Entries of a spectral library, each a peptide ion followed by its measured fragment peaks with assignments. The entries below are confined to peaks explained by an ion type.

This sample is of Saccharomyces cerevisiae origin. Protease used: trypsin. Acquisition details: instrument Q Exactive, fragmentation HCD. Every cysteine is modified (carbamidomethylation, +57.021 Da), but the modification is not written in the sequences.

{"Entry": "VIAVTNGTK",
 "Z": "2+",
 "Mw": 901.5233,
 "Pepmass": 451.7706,
 "mzs": [72.082,74.061,84.082,86.097,129.103,130.086,147.113,185.165,213.160,284.199,305.181,520.273,619.343,672.365,690.378],
 "intensities": [49,6,28,94,32,7,14,100,38,7,5,12,10,5,92],
 "ion": ["imm(V)","imm(T)","imm(K-NH3)","imm(L/I)","y1-H2O","y1-NH3","y1","a2","b2","b3","y3","y5","y6","y7-H2O","y7"]}
Estimated probability: 0.99

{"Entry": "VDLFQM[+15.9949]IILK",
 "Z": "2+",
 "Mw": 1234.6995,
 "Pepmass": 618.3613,
 "mzs": [86.097,120.081,129.103,130.087,147.113,187.107,215.103,233.165,260.197,261.160,328.188,373.282,454.769,633.402,697.458,761.457,844.530,908.526,957.619,1021.613],
 "intensities": [100,45,20,9,25,14,27,10,15,8,15,6,9,13,8,32,9,30,7,6],
 "ion": ["imm(L/I)","imm(F)","y1-H2O","y1-NH3","y1","a2","b2","int(LF-CO)","y2","int(LF)","b3","y3","y7++","y5","y6-CH4SO","y6","y7-CH4SO","y7","y8-CH4SO","y8"]}
Estimated probability: 0.90

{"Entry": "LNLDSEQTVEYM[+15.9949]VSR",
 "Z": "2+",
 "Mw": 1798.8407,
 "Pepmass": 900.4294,
 "mzs": [175.119,200.139,228.134,262.150,341.218,671.318,800.365,1000.477,1280.614,1344.607,1395.633,1459.631],
 "intensities": [21,22,100,17,21,37,64,47,25,27,31,27],
 "ion": ["y1","a2","b2","y2","b3","y5","b7","b9","y11-CH4SO","y11","y12-CH4SO","y12"]}
Estimated probability: 0.99

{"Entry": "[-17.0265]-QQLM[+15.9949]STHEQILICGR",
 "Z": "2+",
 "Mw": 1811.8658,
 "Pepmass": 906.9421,
 "mzs": [232.141,240.099,353.182,392.172,436.222,500.218,505.255,563.296,618.339,657.340,698.855,730.853,755.398,755.900,787.395,825.352,859.482,874.942,890.397,897.936,898.433,954.399,988.525,1082.456,1125.582,1131.538,1195.542,1226.632,1244.636,1308.625,1313.664,1357.718],
 "intensities": [6,3,12,27,3,8,16,7,20,6,3,5,3,3,4,4,13,100,3,14,17,7,18,6,16,3,7,7,3,9,11,4],
 "ion": ["y2","b2","b3","y3","b4-CH4SO","b4","y4","y9++","y5","y11++","y12-CH4SO++","y12++","y13-CH4SO++","y13-CH4SO++ isotope","y13++","b7","y7","p-CH4SO++","b8-CH4SO","p-H2O++","p-NH3++","b8","y8","b9","y9","b10-CH4SO","b10","y10","b11-CH4SO","b11","y11","b12-CH4SO"]}
Estimated probability: 0.99